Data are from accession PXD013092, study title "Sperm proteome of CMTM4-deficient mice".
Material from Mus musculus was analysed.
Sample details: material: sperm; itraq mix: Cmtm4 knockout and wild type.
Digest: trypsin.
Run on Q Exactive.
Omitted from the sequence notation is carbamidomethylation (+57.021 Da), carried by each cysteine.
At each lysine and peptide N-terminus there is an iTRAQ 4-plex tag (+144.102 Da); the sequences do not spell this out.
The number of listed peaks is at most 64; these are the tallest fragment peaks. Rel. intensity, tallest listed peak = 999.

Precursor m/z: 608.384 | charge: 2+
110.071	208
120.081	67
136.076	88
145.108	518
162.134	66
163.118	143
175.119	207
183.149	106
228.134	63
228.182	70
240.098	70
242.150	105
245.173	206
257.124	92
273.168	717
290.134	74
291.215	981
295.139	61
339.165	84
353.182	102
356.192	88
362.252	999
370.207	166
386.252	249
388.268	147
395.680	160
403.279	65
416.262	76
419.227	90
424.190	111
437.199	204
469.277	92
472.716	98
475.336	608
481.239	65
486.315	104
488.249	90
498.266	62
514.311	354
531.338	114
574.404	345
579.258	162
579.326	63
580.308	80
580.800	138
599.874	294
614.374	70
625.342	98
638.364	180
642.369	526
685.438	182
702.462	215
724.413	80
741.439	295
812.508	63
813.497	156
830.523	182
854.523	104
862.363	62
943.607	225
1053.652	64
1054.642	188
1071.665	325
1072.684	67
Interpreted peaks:
y1+ +K: 291.215
y2+ +A: 362.252
y3+ +I: 475.336
y4+ +V: 574.404
y5+ +Q: 702.462
y6+ +Q: 830.523
y7+ +L: 943.607
b1+ +Q: 273.168
b2+ +L: 386.252
b3+ +Q: 514.311
b4+ +Q: 642.369
b5+ +V: 741.439
b6+ +I: 854.523
y5-NH3+: 685.438
y6-NH3+: 813.497
b4-NH3+: 625.342
b5-NH3+: 724.413
a1+: 245.173
a3+: 486.315
a4+: 614.374
precursor-NH3++: 599.874
int. QV: 228.134
int. LQ: 242.150
int. QQ: 257.124
int. QQV: 356.192
int. LQQ: 370.207
int. LQQV: 469.277
intact tag: 145.108
Likeliest peptide: QLQQVIAK
ID confidence: 99%
Next best: nothing close
Modifications: only the fixed ones
Monoisotopic mass: 1214.7590 Da
Matched intensity: 67%
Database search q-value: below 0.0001
Observed mass: 1214.753 Da
Order not shown by the fragments: none